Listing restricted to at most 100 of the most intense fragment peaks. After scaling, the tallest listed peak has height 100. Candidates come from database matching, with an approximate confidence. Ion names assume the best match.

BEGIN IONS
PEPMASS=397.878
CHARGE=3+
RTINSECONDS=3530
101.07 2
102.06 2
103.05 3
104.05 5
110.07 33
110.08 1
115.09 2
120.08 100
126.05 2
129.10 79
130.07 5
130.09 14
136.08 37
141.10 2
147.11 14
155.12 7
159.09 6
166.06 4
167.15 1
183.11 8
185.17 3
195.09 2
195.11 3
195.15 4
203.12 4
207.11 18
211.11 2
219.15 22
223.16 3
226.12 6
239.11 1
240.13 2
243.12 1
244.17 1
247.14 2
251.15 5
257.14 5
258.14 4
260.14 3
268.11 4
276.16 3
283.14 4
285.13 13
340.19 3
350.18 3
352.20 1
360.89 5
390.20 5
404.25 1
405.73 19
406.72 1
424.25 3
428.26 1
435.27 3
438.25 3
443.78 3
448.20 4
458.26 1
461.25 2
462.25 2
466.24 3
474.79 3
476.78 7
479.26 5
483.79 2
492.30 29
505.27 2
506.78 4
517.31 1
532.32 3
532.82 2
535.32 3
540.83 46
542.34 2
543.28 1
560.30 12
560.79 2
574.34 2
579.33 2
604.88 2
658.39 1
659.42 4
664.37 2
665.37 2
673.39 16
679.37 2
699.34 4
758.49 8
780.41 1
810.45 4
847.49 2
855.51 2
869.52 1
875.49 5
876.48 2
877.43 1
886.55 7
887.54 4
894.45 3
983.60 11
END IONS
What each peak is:
mz,ion
147.11,y1+ +K
276.16,y2+ +E
390.20,y3+ +N
560.30,y5+ +GI
673.39,y6+ +L
810.45,y7+ +H
405.73,y7++
479.26,y8++ +F
560.79,y9++ +Y
129.10,y1-H2O+
130.09,y1-NH3+
258.14,y2-H2O+
130.07,y2-NH3++
543.28,y5-NH3+
207.11,a2+
223.16,HL-CO internal
251.15,HL internal
257.14,FH-CO internal
285.13,FH internal
448.20,YFH internal
102.06,E immonium
110.07,H immonium
120.08,F immonium
136.08,Y immonium
Interpretation: AYFHLGINEK (very strong)
PTMs: none; Formula: C56H82N14O15; Theoretical neutral mass: 1190.6084 Da; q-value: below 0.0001; Source protein: Phosphorylase b kinase regulatory subunit beta (Phkb, Q7TSH2); Protein positions: 529-538; Order not fixed by the main ion series: G6-I7
Likely interfering peptide: FVMKPPQVVRVGTK/4 at m/z 397.24, with b2+ 247.14, y4+ 404.25, y6+ 659.42, y7+ 758.49, y8+ 886.55, y9+ 983.60

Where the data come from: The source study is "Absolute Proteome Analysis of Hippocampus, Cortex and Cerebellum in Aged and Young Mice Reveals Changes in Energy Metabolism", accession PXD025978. The sample was prepared from Mus musculus. Experimental condition: strain: C57BL/10J; extract: SDS lysate, MED FASP LysC and trypsin digest. The digestion used trypsin. For these measurements the instrument was Q Exactive HF and fragmentation was done by HCD.